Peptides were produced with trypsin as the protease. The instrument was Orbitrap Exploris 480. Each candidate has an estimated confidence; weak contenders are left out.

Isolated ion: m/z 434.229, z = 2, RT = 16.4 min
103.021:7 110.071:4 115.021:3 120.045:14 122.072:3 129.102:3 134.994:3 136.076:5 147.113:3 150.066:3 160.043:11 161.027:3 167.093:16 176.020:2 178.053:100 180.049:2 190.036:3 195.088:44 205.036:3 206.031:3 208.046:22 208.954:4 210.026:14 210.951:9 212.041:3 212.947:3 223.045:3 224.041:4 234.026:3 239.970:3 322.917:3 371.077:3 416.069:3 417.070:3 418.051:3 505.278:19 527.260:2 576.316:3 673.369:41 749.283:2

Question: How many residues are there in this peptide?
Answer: It contains 8 residues.

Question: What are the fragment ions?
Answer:
195.088 → b2
673.369 → y6
505.278 → y4
167.093 → a2
110.071 → immonium H
576.316 → y5
147.113 → y1
129.102 → y1-18
527.260 → internal PAPNF

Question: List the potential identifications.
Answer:
1. GHPAPNFK	high, 95%

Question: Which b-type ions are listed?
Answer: b2.

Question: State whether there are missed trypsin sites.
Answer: Missed cleavages: none.

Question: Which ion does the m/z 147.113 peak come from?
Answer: The m/z 147.113 peak is y1, meaning the last residue (K), charge 1+.

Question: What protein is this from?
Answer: Peroxiredoxin-1 (PRDX1, Q06830), residues 9 to 16.